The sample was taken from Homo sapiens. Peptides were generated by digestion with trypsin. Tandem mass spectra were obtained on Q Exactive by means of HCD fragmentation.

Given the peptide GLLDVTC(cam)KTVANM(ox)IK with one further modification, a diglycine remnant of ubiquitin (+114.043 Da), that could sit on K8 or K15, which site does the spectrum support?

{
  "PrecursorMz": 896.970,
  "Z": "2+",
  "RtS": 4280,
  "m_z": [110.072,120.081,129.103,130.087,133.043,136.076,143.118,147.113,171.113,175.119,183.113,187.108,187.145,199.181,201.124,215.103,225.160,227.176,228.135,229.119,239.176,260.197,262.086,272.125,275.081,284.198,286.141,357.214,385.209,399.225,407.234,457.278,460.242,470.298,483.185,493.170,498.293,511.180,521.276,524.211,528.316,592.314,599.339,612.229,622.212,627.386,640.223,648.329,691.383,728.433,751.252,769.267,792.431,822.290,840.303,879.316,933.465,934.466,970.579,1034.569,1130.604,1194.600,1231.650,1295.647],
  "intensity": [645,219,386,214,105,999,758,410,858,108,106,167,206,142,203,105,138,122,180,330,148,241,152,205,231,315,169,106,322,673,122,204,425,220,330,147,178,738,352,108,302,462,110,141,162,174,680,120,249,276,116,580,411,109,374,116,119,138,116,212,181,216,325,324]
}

When tested against y1 at 147.113, y5 at 592.314 and y7 at 792.431, the placement at K8 holds and the placement at K15 does not. Result: site K8, GLLDVTC(cam)K(gg)TVANM(ox)IK.

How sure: 0.99
Fragment ions: 129.103 (y1-H2O), 130.087 (y1-NH3), 133.043 (C(cam) immonium), 143.118 (a2), 147.113 (y1), 171.113 (b2), 260.197 (y2), 284.198 (b3), 399.225 (b4), 407.234 (y3), 457.278 (y4-CH4SO), 470.298 (a5), 498.293 (b5), 521.276 (y4), 528.316 (y5-CH4SO), 592.314 (y5), 599.339 (b6), 627.386 (y6-CH4SO), 648.329 (y10^2), 691.383 (y6), 728.433 (y7-CH4SO), 792.431 (y7), 1034.569 (y8), 1130.604 (y9-CH4SO), 1194.600 (y9), 1231.650 (y10-CH4SO), 1295.647 (y10)